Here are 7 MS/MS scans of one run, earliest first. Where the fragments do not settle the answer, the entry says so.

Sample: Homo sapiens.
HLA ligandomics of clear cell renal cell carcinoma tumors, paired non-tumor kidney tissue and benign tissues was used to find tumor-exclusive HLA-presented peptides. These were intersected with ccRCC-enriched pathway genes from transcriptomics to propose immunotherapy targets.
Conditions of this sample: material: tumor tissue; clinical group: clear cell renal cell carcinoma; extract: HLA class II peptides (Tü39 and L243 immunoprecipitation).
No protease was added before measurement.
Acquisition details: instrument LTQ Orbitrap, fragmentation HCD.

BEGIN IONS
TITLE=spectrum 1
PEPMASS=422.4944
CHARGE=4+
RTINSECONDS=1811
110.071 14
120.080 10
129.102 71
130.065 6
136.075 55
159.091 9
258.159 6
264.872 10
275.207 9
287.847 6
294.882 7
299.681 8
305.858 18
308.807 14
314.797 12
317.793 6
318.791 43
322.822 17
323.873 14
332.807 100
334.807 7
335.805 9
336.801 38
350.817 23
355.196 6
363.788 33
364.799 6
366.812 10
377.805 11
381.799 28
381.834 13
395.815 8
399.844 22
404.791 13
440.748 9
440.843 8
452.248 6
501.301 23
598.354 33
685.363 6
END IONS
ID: IKGDKVWVYPPEKK - low, 60%; else anything else - low, 40%
Explained peaks:
y1-H2O	129.10
Y immonium	136.08
W immonium	159.09
y2	275.21
y5^2+	299.68
y4	501.30
y5	598.35

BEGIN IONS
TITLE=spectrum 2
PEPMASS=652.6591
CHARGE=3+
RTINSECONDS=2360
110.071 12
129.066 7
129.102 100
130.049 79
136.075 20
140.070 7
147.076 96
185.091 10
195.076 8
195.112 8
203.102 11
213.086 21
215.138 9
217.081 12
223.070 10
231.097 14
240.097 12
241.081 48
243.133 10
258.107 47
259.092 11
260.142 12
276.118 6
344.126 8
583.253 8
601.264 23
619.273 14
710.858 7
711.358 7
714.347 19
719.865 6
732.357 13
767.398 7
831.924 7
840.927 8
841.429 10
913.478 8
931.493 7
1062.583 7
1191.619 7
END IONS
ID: ETMKELKAYKSELEEQ - fairly high, 90%
Explained peaks:
y1-H2O	129.07
y1-NH3	130.05
Y immonium	136.08
y1	147.08
a2	203.10
b2-H2O	213.09
int EL-CO	215.14
int SE	217.08
b2	231.10
int EL	243.13
y2-H2O	258.11
y2-NH3	259.09
int MK	260.14
y2	276.12
b3-H2O	344.13
b5-H2O	601.26
b5	619.27
b12-H2O^2+	710.86
b12-H2O^2+ isotope	711.36
b6-H2O	714.35
b12^2+	719.87
b6	732.36
b13-H2O^2+	767.40
b14-H2O^2+	831.92
b14^2+	840.93
b14^2+ isotope	841.43
b8-H2O	913.48
b8	931.49

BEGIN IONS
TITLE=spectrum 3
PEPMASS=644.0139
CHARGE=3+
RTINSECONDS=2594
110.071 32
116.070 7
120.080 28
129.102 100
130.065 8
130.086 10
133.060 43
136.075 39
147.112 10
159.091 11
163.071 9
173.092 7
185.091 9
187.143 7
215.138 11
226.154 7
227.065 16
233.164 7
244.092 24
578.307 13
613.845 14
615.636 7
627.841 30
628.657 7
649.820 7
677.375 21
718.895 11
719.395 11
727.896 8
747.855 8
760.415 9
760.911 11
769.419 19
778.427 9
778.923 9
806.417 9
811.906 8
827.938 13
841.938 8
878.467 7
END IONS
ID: KDTLTSRPAQGVVTTLEN - fairly high, 90%
Explained peaks:
y1	133.06
b3^2+	173.09
y2-H2O	244.09
b11^2+	578.31
b12^2+	627.84
b13^2+	677.38
b14-H2O^2+	718.90
b14-H2O^2+ isotope	719.40
b14^2+	727.90
b15-H2O^2+	769.42
b15^2+	778.43
b15^2+ isotope	778.92

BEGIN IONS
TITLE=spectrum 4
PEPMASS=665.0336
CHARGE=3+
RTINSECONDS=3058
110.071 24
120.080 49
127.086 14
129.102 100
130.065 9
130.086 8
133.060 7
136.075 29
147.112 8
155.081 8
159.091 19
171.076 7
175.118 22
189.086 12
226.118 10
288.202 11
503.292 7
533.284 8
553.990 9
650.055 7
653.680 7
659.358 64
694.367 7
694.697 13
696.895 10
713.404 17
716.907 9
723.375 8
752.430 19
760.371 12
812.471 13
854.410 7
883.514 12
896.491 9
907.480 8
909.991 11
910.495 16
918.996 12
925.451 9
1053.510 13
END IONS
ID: FGERAFKAWAVARLSQR - fairly high, 90%
Explained peaks:
F immonium	120.08
W immonium	159.09
y1	175.12
y4	503.29
int FKAW	533.28
y14^3+	553.99
prec-NH3^3+	659.36
y6-NH3	713.40
y12^2+	716.91
y13^2+	752.43
y7-NH3	812.47
y8-NH3	883.51
b8	907.48
b16^2+	909.99
b16^2+ isotope	910.50

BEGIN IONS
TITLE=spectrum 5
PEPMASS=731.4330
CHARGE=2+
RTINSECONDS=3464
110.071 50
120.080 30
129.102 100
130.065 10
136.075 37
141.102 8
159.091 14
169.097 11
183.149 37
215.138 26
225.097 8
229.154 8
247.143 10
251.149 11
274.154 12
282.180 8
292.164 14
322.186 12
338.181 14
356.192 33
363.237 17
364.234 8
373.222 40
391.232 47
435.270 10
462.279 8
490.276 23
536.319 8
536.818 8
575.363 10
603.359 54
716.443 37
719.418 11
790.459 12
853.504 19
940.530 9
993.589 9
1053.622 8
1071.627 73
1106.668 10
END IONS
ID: KYVPAIAHLIHSL - high, 99%
Explained peaks:
H immonium	110.07
Y immonium	136.08
int PA-CO	141.10
int PA	169.10
int HS	225.10
int HL	251.15
b2-H2O	274.15
int PAI	282.18
b2	292.16
int IAH	322.19
y3-H2O	338.18
y3	356.19
a3	363.24
int HLI	364.23
b3-H2O	373.22
b3	391.23
int IAHL	435.27
int PAIAH	490.28
y10^2+	536.32
y10^2+ isotope	536.82
int PAIAHL	603.36
y6	719.42
y7	790.46
b9	993.59
y10-H2O	1053.62
y10	1071.63
b10	1106.67

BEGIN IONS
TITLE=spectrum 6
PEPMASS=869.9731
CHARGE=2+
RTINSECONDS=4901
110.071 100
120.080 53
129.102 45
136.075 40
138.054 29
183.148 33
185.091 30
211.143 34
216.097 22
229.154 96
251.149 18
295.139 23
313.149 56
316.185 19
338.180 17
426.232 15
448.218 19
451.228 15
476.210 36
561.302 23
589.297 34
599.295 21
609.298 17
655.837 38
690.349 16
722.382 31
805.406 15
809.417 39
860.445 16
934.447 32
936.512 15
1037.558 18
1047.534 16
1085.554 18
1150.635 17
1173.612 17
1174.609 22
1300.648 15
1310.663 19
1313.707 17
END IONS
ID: LPSQYITGLAEHLSPL - high, 99%
Explained peaks:
H immonium	110.07
Y immonium	136.08
a2	183.15
int PS	185.09
b2	211.14
int SQ	216.10
y2	229.15
int HL	251.15
int PSQ-H2O	295.14
int PSQ	313.15
y3	316.19
int HLS	338.18
b4	426.23
int LAEH	451.23
int PSQY	476.21
a5	561.30
b5	589.30
b12^2+	655.84
b8	860.45
y9	936.51
y10	1037.56
y11	1150.64
b11	1173.61
b11 isotope	1174.61
b12	1310.66
y12	1313.71

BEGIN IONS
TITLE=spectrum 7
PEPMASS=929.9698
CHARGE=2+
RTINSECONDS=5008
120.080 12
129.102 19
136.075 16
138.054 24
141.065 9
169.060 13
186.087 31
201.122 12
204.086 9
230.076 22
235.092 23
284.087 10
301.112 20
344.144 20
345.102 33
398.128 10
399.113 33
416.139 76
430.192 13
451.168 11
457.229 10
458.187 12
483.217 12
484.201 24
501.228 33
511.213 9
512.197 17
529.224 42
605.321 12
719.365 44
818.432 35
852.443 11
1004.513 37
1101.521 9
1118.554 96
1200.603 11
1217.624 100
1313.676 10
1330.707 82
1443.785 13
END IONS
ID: ANDDIIVNWVNRTLSE - high, 99%
Explained peaks:
b2-NH3	169.06
b2	186.09
int LS	201.12
int ND	230.08
y2	235.09
b3-NH3	284.09
b3	301.11
int DDI	344.14
int NDD	345.10
b4-H2O	398.13
b4-NH3	399.11
b4	416.14
int DDII	457.23
int NDDI	458.19
a5	501.23
b5-H2O	511.21
b5-NH3	512.20
b5	529.22
y5	605.32
y6	719.37
y7	818.43
y8	1004.51
y9-NH3	1101.52
y9	1118.55
y10-NH3	1200.60
y10	1217.62
y11-NH3	1313.68
y11	1330.71
y12	1443.79